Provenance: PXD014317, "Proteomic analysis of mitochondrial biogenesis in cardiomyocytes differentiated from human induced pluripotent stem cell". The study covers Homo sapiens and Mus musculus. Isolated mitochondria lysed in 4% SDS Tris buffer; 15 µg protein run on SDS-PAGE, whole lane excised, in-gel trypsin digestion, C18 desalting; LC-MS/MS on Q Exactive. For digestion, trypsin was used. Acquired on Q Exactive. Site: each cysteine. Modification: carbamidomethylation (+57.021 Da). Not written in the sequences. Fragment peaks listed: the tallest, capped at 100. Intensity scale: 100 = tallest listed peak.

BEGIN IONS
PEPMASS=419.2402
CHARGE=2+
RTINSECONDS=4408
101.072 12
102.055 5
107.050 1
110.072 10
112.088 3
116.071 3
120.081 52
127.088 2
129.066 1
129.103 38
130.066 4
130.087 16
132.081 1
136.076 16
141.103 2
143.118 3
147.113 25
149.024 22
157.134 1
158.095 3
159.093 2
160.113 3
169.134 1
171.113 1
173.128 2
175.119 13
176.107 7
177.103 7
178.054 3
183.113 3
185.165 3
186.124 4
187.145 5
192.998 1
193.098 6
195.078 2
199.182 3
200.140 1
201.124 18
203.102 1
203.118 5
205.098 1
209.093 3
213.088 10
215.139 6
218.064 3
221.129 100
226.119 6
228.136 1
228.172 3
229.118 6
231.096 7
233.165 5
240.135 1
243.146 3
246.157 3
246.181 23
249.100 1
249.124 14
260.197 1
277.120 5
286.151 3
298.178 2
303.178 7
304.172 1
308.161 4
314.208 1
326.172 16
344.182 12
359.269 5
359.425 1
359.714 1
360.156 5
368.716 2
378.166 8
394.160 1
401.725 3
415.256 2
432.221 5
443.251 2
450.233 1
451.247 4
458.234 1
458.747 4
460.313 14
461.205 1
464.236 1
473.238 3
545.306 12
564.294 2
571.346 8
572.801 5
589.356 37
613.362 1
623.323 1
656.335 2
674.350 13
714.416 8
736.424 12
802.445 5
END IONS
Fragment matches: 147.113: y1 +K, 246.181: y2 +V, 359.269: y3 +I, 460.313: y4 +T, 589.356: y5 +E, 736.424: y6 +F, 368.716: y6²⁺, 249.124: b2 +TF, 378.166: b3 +E, 129.103: y1-H2O, 130.087: y1-NH3, 228.172: y2-H2O, 571.346: y5-H2O, 359.714: y6-H2O²⁺, 360.156: b3-H2O, 461.205: b4-H2O, 221.129: a2, 187.145: int TI-CO, 203.102: int ET-CO, 213.088: int ET-H2O, 215.139: int TI, 231.096: int ET, 277.120: int FE, 314.208: int TIV, 326.172: int ETI-H2O, 344.182: int ETI, 443.251: int ETIV, 102.055: immonium E, 120.081: immonium F
Top candidate: TFETIVK - 99%
PTMs: none; Molecular formula: C39H64N8O12; Intensity explained: 59%; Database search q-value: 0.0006; Precursor neutral mass: 836.466 Da; Stretches of unproven order: none